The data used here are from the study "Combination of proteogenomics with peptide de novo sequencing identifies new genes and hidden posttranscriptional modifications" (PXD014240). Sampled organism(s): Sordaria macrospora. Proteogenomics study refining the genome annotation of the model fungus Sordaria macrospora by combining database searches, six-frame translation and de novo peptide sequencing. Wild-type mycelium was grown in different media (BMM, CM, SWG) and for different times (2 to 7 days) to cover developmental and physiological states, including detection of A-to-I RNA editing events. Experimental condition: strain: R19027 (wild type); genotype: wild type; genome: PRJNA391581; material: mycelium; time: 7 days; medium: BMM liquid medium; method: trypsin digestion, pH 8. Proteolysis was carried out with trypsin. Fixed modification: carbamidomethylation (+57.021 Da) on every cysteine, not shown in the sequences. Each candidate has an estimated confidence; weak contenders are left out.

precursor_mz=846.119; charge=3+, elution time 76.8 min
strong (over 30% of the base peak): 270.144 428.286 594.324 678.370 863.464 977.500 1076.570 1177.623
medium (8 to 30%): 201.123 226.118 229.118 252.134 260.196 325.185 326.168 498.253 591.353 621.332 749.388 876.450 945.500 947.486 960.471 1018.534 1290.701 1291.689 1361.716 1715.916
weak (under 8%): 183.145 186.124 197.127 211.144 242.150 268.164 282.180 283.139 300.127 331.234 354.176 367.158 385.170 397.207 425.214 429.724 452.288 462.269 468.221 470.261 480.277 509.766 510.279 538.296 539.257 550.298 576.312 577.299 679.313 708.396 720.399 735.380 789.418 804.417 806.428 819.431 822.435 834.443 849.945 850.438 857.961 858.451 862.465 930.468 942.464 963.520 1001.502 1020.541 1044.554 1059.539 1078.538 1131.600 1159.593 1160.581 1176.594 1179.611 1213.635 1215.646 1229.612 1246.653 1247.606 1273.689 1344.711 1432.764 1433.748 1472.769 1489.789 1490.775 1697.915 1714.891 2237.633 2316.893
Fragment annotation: 260.196 [y2], 331.234 [y3], 428.286 [y4], 591.353 [y5], 678.370 [y6], 806.428 [y7], 863.464 [y8], 977.500 [y9], 1076.570 [y10], 1177.623 [y11], 1290.701 [y12], 1361.716 [y13], 1432.764 [y14], 1489.789 [y15], 1714.891 [y17], 857.961 [y17(2+)], 229.118 [b2], 326.168 [b3], 397.207 [b4], 498.253 [b5], 708.396 [b7], 822.435 [b8], 1246.653 [b13], 789.418 [y7-NH3], 960.471 [y9-NH3], 1059.539 [y10-NH3], 1159.593 [y11-H2O], 1160.581 [y11-NH3], 1273.689 [y12-NH3], 1344.711 [y13-NH3], 1472.769 [y15-NH3], 1697.915 [y17-NH3], 577.299 [b6-H2O], 804.417 [b8-H2O], 1229.612 [b13-NH3], 201.123 [a2], 470.261 [a5], 211.144 [int(LP)], 226.118 [int(PQ)], 252.134 [int(PAT-H2O)], 270.144 [int(PAT)], 282.180 [int(LPA)], 283.139 [int(PQG)], 300.127 [int(NGQ)], 325.185 [int(PIN)], 354.176 [int(PQGA)], 425.214 [int(PQGAA)], 480.277 [int(PATPI)], 538.296 [int(PQGAAL)], 550.298 [int(PINPQ)], 594.324 [int(PATPIN)]
Match: DLPATPINPQGAALTVNGQSYPAIK
Conf.: 0.99
Lower-ranked matches: none
Molecular formula: C113H182N30O36; Calculated monoisotopic mass: 2535.3333 Da; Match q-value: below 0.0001; Organism: Sordaria macrospora; Precursor neutral mass: 2535.335 Da; Residues the ladder does not order: D1-L2, P6-I7, P9-Q10, I24-K25